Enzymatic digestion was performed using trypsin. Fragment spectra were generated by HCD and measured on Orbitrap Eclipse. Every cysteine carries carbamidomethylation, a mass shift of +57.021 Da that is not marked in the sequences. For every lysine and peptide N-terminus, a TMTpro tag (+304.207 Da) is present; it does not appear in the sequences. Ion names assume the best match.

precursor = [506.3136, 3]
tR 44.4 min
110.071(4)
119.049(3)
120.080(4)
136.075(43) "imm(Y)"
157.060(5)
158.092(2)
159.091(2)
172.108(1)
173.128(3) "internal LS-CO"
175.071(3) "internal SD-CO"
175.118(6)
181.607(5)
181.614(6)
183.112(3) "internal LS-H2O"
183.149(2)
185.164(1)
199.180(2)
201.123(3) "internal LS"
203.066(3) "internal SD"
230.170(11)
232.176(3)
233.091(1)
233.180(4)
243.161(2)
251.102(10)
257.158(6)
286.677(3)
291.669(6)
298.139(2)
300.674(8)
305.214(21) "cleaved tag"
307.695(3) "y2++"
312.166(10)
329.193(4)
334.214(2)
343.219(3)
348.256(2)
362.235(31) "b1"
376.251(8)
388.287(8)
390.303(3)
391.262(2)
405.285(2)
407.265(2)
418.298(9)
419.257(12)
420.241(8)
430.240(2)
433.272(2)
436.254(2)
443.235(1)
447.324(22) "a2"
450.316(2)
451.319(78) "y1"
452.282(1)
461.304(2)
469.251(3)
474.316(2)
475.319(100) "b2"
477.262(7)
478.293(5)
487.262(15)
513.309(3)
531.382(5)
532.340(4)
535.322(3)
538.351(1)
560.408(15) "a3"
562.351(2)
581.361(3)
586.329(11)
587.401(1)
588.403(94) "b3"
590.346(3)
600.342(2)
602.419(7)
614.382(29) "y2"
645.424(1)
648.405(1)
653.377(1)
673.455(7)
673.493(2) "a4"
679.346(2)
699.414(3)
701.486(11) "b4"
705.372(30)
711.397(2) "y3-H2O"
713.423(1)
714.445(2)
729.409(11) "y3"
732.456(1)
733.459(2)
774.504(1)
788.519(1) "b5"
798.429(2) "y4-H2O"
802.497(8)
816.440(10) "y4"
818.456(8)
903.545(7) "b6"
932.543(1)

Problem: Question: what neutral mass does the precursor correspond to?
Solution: The m/z less the proton mass (1.00728), all multiplied by 3, is 1515.919 Da.

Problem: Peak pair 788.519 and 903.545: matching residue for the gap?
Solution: Spacing 115.026 -> aspartate (D), residue mass 115.027.

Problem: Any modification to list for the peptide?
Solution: No modification to report.

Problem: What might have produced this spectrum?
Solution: GLLLSDYK [99%]

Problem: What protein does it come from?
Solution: Probable arginine--tRNA ligase, mitochondrial (RARS2, Q5T160), residues 439 to 446.

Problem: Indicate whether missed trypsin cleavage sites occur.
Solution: No site was missed.